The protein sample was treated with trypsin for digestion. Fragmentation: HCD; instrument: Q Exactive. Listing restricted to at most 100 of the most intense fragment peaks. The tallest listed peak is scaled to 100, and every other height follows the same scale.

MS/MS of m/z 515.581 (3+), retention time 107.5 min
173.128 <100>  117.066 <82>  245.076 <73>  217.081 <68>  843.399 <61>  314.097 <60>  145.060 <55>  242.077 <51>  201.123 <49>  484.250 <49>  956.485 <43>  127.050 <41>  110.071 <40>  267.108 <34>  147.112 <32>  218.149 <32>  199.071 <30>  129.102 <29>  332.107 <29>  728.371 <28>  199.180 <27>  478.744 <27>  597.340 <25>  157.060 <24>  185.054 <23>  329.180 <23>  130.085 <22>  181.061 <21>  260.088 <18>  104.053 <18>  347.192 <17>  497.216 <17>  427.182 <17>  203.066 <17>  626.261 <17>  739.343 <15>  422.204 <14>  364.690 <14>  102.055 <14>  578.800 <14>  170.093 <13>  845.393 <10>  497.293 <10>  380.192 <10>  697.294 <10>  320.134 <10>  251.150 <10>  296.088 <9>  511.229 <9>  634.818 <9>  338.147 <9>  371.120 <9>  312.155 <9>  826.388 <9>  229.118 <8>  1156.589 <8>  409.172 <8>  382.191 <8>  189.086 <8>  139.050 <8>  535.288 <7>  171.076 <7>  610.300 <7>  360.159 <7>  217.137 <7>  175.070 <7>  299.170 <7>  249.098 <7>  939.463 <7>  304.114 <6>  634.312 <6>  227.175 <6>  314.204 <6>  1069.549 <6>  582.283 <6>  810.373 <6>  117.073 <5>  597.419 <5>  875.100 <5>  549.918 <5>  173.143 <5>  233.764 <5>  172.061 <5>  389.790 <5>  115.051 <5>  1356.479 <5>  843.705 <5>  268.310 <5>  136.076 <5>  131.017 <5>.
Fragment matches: 102.055 E immonium; 104.053 M immonium; 110.071 H immonium; 117.066 a_2; 127.050 b_2-H2O; 129.102 y_1-H2O; 130.085 y_1-NH3; 145.060 b_2; 147.112 y_1; 175.070 int(SD-CO); 185.054 int(SD-H2O); 189.086 int(ES-CO); 199.071 int(ES-H2O); 199.180 int(LL-CO); 201.123 y_2-NH3; 203.066 int(SD); 217.081 int(ES); 218.149 y_2; 227.175 int(LL); 229.118 int(LD); 242.077 b_3-H2O; 245.076 int(DE); 249.098 int(HE-H2O); 251.150 int(LH); 260.088 b_3; 267.108 int(HE); 299.170 y_5^2; 314.097 int(SDE-H2O); 314.204 int(SLL); 320.134 int(HEA-H2O); 329.180 y_3-H2O; 332.107 int(SDE); 338.147 int(HEA); 347.192 y_3; 360.159 int(LDM); 364.690 y_6^2; 371.120 b_4-H2O; 380.192 int(LHE); 382.191 int(MLH); 422.204 y_7^2; 478.744 y_8^2; 484.250 y_4; 497.216 int(DMLH); 511.229 int(MLHE); 535.288 y_9^2; 578.800 y_10^2; 634.312 y_11-H2O^2; 634.818 y_11-NH3^2; 728.371 y_6; 843.399 y_7; 939.463 y_8-NH3; 956.485 y_8; 1156.589 y_10
Proposed sequence: GSDESLLDMLHEAK
Confidence in the match: confident, 99%
Mods: none; Elemental formula: C64H105N17O25S; Intensity explained: 76%; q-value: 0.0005; Observed mass: 1543.721 Da; Residues the ladder does not order: G1-S2